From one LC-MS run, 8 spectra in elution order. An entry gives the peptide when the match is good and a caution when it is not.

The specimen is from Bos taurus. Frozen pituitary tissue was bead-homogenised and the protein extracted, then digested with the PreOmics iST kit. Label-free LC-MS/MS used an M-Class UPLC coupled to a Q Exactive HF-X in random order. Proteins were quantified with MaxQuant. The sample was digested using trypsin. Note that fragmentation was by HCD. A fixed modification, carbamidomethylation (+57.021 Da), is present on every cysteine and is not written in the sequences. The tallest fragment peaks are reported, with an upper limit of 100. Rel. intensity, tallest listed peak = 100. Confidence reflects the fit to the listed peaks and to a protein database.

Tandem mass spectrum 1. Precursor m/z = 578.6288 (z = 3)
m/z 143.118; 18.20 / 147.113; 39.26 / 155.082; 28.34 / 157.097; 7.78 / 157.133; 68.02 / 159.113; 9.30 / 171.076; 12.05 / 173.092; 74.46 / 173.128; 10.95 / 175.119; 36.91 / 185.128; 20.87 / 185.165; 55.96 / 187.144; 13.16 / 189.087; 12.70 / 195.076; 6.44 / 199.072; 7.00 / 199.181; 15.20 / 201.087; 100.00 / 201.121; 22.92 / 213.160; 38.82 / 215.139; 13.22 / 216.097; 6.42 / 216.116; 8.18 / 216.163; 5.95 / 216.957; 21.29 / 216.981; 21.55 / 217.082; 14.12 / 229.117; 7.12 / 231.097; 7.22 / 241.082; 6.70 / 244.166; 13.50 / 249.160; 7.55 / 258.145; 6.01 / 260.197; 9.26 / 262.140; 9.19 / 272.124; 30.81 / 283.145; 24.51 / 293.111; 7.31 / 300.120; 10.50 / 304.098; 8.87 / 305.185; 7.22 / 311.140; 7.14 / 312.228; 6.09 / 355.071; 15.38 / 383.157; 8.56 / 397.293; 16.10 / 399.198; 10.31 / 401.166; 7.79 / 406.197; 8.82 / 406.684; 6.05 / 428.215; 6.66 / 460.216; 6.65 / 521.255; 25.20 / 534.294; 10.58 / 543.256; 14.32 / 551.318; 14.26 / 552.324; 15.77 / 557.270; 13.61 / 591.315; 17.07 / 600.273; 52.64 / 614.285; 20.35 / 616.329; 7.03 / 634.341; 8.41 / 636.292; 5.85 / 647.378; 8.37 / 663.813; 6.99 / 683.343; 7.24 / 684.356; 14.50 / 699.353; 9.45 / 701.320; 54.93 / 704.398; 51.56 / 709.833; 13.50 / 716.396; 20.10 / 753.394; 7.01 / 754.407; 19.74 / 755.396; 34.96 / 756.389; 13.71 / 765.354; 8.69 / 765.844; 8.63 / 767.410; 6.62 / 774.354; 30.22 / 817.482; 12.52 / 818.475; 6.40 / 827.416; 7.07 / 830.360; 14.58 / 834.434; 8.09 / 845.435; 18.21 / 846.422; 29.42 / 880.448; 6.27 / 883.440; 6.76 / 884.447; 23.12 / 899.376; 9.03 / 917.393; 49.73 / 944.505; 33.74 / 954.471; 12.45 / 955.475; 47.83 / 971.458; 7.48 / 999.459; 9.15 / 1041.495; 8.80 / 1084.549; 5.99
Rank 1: GLKYELISETGGSHDK
Confidence in the match: 99%
Cleavages seen: 10 of 15
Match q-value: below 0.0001
Order not shown by the fragments: G1-E5, G12-S13
Ions assigned:
  701.320 y7+
  600.273 y6+
  704.398 b6+
  917.393 y9+
  147.113 y1+
  143.118 a2+
  591.315 b5+
  830.360 y8+
  543.256 y5+
  709.833 y13-NH3++
  817.482 b7+
  534.294 LKYE internal
  399.198 y3+
  262.140 y2+
  899.376 y9-H2O+
  406.197 YEL internal
  216.097 TGG internal
  406.684 y8-H2O++
Likely also present: AEAEAMYQIK (2+), giving b2+ 201.087, y2+ 260.197, b3+ 272.124, b4+ 401.166, y4+ 551.318, y6+ 753.394

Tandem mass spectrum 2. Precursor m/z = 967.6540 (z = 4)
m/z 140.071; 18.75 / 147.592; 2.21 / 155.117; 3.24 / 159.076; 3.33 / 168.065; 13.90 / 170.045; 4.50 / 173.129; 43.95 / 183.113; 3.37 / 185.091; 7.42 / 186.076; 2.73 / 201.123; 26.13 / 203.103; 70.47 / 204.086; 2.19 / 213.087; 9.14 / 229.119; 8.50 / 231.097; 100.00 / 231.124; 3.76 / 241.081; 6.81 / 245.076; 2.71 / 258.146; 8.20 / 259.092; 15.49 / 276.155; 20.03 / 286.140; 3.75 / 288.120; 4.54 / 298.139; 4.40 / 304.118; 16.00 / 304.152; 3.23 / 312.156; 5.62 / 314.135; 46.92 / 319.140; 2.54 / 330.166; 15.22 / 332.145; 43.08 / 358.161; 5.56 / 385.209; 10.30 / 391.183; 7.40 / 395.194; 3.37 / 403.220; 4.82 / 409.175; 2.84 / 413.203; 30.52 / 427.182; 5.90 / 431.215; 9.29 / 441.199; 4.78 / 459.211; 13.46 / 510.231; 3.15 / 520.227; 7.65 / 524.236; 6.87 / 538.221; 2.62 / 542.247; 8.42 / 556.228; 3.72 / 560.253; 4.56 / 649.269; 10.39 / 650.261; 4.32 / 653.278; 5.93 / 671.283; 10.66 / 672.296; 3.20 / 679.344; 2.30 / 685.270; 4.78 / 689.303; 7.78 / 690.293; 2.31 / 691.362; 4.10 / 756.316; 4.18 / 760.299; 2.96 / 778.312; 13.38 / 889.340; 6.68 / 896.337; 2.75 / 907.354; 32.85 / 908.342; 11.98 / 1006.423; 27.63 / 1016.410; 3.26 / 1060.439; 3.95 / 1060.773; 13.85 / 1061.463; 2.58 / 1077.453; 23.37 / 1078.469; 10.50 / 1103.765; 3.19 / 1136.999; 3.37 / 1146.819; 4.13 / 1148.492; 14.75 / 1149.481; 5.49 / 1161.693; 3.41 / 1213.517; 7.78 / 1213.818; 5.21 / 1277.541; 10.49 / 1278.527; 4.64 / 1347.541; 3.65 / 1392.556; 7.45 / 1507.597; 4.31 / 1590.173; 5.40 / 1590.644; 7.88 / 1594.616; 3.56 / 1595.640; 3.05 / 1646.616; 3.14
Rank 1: TETVEEPAEEEEAAKEDKEESDDEAAVEEEEDEK
Confidence in the match: 99%
Cleavages seen: 18 of 33
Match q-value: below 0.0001
Order not shown by the fragments: T1-E2, P7-E20, E33-K34
Ions assigned:
  231.097 b2+
  203.103 a2+
  314.135 b3-H2O+
  173.129 TV-CO internal
  332.145 b3+
  907.354 y7+
  413.203 b4-H2O+
  1006.423 y8+
  201.123 TV internal
  1077.453 y9+
  276.155 y2+
  259.092 EE internal
  330.166 ETV internal
  1148.492 y10+
  1060.773 y28+++ M+1
  459.211 ETVE internal
  778.312 y6+
  671.283 b6-H2O+
  1277.541 y11+
  649.269 y5+
  431.215 b4+
  213.087 b2-H2O+
  229.119 VE internal
  542.247 b5-H2O+
  258.146 y2-H2O+
  689.303 b6+
  520.227 y4+
  1392.556 y12+
  391.183 y3+
  241.081 EE-H2O internal
  889.340 y7-H2O+
  427.182 EEPA internal
  312.156 ETV-H2O internal
  358.161 VEE internal
  1590.173 y28++
  403.220 a4+
  685.270 PAEEEE internal
  560.253 b5+
  298.139 EPA internal
  1507.597 y13+
  1060.439 y28+++
  556.228 PAEEE internal
  1594.616 y14+
  183.113 TV-H2O internal
  304.152 a3+
  760.299 y6-H2O+
  245.076 ED internal

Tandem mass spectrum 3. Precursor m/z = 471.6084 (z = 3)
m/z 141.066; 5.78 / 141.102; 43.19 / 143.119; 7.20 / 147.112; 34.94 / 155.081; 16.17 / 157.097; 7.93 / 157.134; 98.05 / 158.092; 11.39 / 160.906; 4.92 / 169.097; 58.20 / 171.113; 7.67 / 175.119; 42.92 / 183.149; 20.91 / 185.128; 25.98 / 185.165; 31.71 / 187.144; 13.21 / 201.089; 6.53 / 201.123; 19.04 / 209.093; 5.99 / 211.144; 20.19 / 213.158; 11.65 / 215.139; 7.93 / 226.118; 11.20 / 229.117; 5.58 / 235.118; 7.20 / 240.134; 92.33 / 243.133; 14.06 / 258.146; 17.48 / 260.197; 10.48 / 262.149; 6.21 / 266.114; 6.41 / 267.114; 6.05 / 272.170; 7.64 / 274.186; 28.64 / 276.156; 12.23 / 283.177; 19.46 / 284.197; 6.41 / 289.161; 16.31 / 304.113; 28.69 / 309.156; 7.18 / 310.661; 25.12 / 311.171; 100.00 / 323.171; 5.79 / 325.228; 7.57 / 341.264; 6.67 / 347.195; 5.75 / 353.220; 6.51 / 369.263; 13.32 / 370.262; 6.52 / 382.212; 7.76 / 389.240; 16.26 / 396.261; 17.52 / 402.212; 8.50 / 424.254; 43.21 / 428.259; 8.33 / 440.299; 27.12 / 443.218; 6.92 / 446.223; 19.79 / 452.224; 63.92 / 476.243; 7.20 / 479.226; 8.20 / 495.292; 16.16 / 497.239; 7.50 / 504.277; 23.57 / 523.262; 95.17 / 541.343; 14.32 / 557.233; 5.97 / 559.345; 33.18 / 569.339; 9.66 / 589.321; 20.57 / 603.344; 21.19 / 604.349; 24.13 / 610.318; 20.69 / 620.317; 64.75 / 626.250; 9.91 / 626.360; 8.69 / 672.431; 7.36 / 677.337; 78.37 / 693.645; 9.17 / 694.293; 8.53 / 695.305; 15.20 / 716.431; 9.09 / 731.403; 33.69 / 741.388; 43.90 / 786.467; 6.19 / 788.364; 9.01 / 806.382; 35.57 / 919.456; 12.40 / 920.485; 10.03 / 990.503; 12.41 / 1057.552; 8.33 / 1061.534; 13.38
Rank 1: RVIAEGDLGIIEK
Confidence in the match: 90%
Cleavages seen: 9 of 12
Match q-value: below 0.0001
Order not shown by the fragments: R1-I3, G9-I10
Ions assigned:
  741.388 b7+
  147.112 y1+
  559.345 y5+
  440.299 b4+
  504.277 b10-NH3++
  258.146 y2-H2O+
  389.240 y3+
  541.343 y5-H2O+
  369.263 b3+
  276.156 y2+
  569.339 b5+
  626.360 b6+
  672.431 y6+
  341.264 a3+

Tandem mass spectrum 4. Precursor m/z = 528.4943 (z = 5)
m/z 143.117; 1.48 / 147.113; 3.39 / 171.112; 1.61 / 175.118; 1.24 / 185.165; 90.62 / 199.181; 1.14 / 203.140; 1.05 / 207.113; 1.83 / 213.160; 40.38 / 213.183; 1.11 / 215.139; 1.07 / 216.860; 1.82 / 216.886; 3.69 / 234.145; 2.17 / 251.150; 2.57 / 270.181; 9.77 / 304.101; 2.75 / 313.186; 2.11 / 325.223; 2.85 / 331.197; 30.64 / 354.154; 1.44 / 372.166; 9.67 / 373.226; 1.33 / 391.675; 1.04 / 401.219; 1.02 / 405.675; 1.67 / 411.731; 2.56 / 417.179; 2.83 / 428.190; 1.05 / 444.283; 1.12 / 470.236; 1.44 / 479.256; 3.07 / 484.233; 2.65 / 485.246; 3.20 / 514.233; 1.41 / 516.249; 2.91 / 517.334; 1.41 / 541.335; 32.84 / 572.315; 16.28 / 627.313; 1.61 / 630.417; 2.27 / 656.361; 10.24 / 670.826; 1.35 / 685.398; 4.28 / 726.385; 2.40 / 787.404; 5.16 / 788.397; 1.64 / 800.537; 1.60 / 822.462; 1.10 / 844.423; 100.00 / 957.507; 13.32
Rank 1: IVSRPEELREEDVGTGAGLLEIKK
Confidence in the match: 90%
Cleavages seen: 6 of 23
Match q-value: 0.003
Order not shown by the fragments: I1-V2, S3-L8, R9-D12, V13-L19, E21-K23
Ions assigned:
  185.165 a2+
  213.160 b2+
  572.315 y16+++
  147.113 y1+
  485.246 b12+++
  630.417 y5+
  470.236 SRPE internal
  517.334 y4+

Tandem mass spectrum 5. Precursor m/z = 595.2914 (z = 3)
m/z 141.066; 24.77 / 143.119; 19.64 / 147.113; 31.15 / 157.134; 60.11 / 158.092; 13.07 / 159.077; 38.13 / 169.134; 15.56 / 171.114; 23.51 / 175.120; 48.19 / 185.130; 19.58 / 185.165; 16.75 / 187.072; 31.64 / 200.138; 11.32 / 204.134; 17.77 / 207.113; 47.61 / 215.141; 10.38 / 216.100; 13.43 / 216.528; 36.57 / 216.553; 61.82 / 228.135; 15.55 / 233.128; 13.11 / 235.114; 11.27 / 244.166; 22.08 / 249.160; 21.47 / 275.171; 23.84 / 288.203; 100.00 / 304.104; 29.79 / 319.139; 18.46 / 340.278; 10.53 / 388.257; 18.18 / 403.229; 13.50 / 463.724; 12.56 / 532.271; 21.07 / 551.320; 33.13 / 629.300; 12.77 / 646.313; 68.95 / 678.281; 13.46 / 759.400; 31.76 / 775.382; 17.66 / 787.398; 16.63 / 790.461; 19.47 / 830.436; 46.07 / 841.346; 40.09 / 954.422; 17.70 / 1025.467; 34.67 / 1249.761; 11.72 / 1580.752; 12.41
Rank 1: AYDGRDYIALNEDLR
Confidence in the match: 50%
Next best: AYDGRDYLALNEDLR (confidence 50%)
Ions assigned, assuming the first:
  288.203 y2+
  646.313 y5+
  157.134 IA-CO internal
  175.120 y1+
  207.113 a2+
  830.436 y7+
  841.346 b7+
  1025.467 b9+
  759.400 y6+
  532.271 y4+
  185.130 IA internal
  954.422 b8+
  775.382 y13++
  228.135 LN internal
  403.229 y3+
  678.281 b6+
  158.092 y1-NH3+
  200.138 LN-CO internal

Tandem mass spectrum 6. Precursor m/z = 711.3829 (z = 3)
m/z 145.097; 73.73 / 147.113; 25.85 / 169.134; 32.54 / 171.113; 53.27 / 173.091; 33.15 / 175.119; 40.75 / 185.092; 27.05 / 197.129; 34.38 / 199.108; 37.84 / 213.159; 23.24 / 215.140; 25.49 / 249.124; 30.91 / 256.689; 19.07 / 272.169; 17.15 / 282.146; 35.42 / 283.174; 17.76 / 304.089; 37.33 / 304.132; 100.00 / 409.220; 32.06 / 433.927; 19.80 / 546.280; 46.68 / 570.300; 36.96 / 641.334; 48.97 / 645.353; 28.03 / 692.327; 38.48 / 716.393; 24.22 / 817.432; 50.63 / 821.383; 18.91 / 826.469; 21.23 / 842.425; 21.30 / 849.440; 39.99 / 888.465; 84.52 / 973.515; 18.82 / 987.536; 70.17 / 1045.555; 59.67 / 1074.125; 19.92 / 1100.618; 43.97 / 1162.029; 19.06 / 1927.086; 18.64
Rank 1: TAPTTTGTSTLLVATAVHAYR
Confidence in the match: 99%
Cleavages seen: 10 of 20
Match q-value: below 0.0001
Order not shown by the fragments: T1-A2, P3-L11, A19-Y20
Ions assigned:
  888.465 y8+
  145.097 a2+
  987.536 y9+
  817.432 y7+
  546.280 y4+
  1100.618 y10+
  175.119 y1+
  173.091 b2+
  409.220 y3+
  645.353 y5+
  716.393 y6+

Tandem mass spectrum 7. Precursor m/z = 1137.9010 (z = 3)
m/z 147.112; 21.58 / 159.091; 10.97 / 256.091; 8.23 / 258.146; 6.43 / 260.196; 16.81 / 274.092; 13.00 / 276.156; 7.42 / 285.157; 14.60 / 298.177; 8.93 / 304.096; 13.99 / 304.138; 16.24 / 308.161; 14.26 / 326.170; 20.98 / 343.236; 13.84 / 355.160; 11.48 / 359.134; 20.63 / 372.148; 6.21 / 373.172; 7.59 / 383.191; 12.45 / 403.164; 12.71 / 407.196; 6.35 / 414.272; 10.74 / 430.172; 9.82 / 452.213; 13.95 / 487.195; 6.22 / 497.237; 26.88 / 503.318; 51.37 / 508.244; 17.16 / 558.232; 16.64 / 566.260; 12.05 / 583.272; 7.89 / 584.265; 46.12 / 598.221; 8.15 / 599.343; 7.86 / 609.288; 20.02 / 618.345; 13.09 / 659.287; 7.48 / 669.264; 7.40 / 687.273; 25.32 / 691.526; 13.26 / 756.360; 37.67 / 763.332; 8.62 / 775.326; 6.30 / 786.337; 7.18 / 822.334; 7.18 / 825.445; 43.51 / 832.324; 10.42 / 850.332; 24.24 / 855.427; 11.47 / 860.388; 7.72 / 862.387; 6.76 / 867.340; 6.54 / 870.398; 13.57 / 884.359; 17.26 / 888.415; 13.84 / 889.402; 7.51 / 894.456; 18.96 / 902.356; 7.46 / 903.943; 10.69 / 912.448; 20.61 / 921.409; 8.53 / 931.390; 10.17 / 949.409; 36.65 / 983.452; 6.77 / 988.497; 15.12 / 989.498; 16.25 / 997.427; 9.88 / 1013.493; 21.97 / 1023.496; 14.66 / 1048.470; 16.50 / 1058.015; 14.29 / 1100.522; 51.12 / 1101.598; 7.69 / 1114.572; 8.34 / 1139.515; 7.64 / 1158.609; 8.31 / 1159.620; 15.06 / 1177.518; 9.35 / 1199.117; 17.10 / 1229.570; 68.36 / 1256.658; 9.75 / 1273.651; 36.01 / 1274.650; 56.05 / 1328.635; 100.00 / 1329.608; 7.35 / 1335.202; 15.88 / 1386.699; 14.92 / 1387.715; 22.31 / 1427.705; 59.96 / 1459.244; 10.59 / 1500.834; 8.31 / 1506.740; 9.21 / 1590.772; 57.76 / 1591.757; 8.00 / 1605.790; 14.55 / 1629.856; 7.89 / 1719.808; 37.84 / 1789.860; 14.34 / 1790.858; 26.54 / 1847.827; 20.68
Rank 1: [Gln->pyro-Glu]-QTIGNSCGTIGLIHAVANNQDKLEFEDGSVLK
Confidence in the match: 90%
Cleavages seen: 15 of 31
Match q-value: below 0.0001
Order not shown by the fragments: Q1-I3, C7-T9, G11-A15, A17-N18, N19-L23, F25-E26, G28-V30
Ions assigned:
  503.318 y5+
  584.265 b6+
  497.237 b5+
  1790.858 b18+
  147.112 y1+
  326.170 b3+
  894.456 y8+
  884.359 b9-H2O+
  1199.117 y22++
  260.196 y2+
  1023.496 y9+
  285.157 IGN internal
  1605.790 b16+
  1789.860 y16-NH3+
  308.161 b3-H2O+
  618.345 y6+
  383.191 b4+
  566.260 b6-H2O+
  903.943 y16++
  997.427 b10-H2O+
  1506.740 b15+
  298.177 a3+
  902.356 b9+

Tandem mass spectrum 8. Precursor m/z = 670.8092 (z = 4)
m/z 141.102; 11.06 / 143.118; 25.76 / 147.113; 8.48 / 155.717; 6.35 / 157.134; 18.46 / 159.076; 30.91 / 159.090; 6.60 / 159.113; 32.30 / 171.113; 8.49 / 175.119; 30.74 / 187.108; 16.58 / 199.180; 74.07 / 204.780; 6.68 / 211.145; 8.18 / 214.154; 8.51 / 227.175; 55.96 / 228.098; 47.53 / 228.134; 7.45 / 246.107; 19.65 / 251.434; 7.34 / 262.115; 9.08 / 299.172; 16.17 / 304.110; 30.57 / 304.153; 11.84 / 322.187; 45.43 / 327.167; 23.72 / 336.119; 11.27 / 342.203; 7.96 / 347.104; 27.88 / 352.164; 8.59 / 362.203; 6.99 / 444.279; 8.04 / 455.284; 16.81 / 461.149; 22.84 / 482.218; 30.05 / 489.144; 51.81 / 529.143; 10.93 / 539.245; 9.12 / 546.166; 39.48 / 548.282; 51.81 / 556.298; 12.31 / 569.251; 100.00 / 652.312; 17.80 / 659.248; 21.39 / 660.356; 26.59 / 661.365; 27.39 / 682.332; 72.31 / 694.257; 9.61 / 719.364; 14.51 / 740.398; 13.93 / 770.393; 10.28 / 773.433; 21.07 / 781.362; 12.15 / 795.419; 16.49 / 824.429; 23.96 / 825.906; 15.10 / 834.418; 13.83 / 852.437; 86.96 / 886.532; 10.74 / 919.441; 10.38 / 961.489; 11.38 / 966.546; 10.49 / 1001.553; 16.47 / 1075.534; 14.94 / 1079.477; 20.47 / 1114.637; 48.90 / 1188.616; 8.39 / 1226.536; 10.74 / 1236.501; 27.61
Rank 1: MVHNGIEYGDMQLICEAYHLMR
Confidence in the match: 90%
Cleavages seen: 9 of 21
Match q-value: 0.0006
Order not shown by the fragments: M1-N4, Y8-I14, E16-A17, H19-M21
Ions assigned:
  175.119 y1+
  482.218 b4+
  1079.477 y8+
  652.312 b6+
  719.364 y5+
  556.298 y4+
  781.362 b7+
  919.441 y7+
  539.245 b5+
Likely also present: IILDLISESPIK (2+), giving y1+ 147.113, b2+ 227.175, y4+ 444.279, b4+ 455.284, y6+ 660.356, y7+ 773.433, y9+ 1001.553, y10+ 1114.637